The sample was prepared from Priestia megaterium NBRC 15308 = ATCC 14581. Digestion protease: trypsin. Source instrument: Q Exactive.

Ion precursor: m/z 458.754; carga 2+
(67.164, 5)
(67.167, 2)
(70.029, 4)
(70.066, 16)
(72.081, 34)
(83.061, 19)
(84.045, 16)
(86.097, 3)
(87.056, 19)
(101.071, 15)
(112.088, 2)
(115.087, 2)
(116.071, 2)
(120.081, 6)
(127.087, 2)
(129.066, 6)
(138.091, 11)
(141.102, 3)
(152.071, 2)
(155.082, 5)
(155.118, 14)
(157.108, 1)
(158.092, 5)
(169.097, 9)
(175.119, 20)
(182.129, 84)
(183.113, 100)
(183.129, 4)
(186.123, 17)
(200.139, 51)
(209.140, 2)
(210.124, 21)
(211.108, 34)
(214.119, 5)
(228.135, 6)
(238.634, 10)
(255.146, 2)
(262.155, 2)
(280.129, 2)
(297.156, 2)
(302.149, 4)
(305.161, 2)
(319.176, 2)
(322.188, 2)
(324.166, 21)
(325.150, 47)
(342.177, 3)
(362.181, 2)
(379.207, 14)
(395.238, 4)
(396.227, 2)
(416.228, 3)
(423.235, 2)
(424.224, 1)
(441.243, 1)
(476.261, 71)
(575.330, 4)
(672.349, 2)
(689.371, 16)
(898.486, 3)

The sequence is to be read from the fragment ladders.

The precursor's neutral mass is 915.493 Da, given m/z 458.754 and charge 2+.

y ladder as read from the C-terminus, with water plus a proton (19.018) as the base:
y1 175.119: +156.101 = R
y2 322.188: +147.069 = F
y3 379.207: +57.019 = G
y4 476.261: +97.054 = P
y5 575.330: +99.069 = V
y6 689.371: +114.041 = N
What is left from the last y ion to MH+: 227.13 = a mass that would fit A + R, or L/I + N, or Q + V

b series, read from the N-terminus, starting from a proton (1.007):
b2 228.135: +227.128 = a mass that would fit A + R, or L/I + N, or Q + V
b3 342.177: +114.042 = N
b4 441.243: +99.066 = V

Sequence with mass gaps: [227.128 Da]NVPGFR.

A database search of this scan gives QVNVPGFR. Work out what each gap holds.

QV weighs 227.127, for the gap of 227.128.
Calculated mass 915.493 Da; observed 915.493 Da.

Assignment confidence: high
Interpreted peaks: 175.119 = y1 | 322.188 = y2 | 379.207 = y3 | 476.261 = y4 | 238.634 = y4++ | 575.330 = y5 | 689.371 = y6 | 228.135 = b2 | 342.177 = b3 | 441.243 = b4 | 157.108 = y1-H2O | 158.092 = y1-NH3 | 305.161 = y2-NH3 | 362.181 = y3-NH3 | 672.349 = y6-NH3 | 210.124 = b2-H2O | 211.108 = b2-NH3 | 324.166 = b3-H2O | 325.150 = b3-NH3 | 423.235 = b4-H2O | 101.071 = a1 | 200.139 = a2 | 127.087 = internal PG-CO | 155.082 = internal PG | 186.123 = internal VN-CO | 214.119 = internal VN | 302.149 = internal PGF | 70.066 = P immonium | 72.081 = V immonium | 84.045 = Q-NH3 immonium | 87.056 = N immonium | 112.088 = R-NH3 immonium | 120.081 = F immonium